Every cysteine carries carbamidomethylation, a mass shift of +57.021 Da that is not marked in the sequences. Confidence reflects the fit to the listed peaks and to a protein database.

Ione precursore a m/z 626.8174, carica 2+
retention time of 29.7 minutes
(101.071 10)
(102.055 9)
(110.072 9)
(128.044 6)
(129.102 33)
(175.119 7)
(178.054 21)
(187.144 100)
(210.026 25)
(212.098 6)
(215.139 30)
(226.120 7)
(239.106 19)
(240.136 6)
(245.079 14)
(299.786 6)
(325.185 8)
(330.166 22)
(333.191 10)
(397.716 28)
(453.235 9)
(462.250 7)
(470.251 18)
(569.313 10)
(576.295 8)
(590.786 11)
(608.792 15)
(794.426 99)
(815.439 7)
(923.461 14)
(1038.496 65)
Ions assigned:
187.144 → a2+
794.426 → y7+
1038.496 → y9+
215.139 → b2+
397.716 → y7++
330.166 → b3+
470.251 → y4+
245.079 → int. DE
923.461 → y8+
569.313 → y5+
101.071 → imm(Q)
333.191 → y3+
110.072 → imm(H)
453.235 → y8-H2O++
102.055 → imm(E)
325.185 → int. PQV
576.295 → y10++
175.119 → y1+
226.120 → int. PQ
462.250 → int. PQVH
Proposed sequence: TLDEPQVHASR
Confidence in the match: confident
Close rivals: n/a
Modified residues: none; Monoisotopic mass: 1251.6208 Da; Error: -0.4 ppm; Intensity explained: 76%; Peptide ends: one end was not made by the enzyme

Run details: The protease here was trypsin. Spectra from Q Exactive, fragmentation method HCD.